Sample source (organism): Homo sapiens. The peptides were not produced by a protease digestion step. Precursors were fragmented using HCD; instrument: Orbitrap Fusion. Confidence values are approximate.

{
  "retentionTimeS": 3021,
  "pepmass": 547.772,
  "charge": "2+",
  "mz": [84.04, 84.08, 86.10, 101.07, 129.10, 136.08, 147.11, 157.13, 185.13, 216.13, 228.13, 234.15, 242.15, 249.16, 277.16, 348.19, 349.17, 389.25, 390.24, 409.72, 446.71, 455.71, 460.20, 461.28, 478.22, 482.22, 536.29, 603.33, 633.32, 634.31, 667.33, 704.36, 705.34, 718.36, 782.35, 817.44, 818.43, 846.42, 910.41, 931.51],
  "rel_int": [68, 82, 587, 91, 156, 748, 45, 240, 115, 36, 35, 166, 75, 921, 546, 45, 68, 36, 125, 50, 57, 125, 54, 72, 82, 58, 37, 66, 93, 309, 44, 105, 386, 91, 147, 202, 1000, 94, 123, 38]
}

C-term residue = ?
The residue is leucine or isoleucine (L/I).

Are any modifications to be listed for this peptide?
Yes. To report: oxidation on M6.

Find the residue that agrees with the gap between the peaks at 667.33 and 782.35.
The step is 115.02; aspartate (D) has residue mass 115.03 and matches it.

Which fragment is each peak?
mz,ion
389.25,y3+
536.29,y4+
667.33,y5+
782.35,y6+
910.41,y7+
455.71,y7++
185.13,b2+
482.22,b8++
603.33,y5-CH4SO+
718.36,y6-CH4SO+
846.42,y7-CH4SO+
446.71,y7-H2O++
157.13,a2+
84.04,Q-NH3 immonium
86.10,L/I immonium
101.07,Q immonium

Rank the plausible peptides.
ALQDMM[Oxidation]RTL
Probability correct: 0.95
Other possibilities: ALQDM[Oxidation]MRTL, probability 0.05

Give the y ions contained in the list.
y3, y4, y5, y6 and y7.